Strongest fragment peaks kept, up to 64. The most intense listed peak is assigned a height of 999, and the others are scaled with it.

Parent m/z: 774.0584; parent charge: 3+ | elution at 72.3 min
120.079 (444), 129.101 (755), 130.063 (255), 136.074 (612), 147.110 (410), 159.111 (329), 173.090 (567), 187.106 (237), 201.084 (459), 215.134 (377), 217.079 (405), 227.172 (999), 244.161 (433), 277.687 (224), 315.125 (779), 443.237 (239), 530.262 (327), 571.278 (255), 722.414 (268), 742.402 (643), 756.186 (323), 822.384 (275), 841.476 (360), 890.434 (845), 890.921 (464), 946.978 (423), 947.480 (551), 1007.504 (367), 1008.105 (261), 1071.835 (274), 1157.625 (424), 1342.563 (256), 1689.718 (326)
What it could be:
- AENLLDTLADKEGKGDGFLGEK, 90%
Elemental formula: C100H162N26O37
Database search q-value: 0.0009
Neutral mass: 2319.153 Da
Order not shown by the fragments: A1-E2, D6-E12, G13-K14, G15-E21
Peak annotations:
- 147.11: y1+
- 822.38: y8+
- 1007.50: y10+
- 890.43: y17++
- 946.98: y18++
- 201.08: b2+
- 315.13: b3+
- 129.10: y1-H2O+
- 173.09: a2+
- 120.08: Imm-F
- 947.48: y18++ isotope

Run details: Organism of origin: Arabidopsis thaliana. The digestion used trypsin. Mass spectrometer: Orbitrap Exploris 480. Fragmentation method: HCD.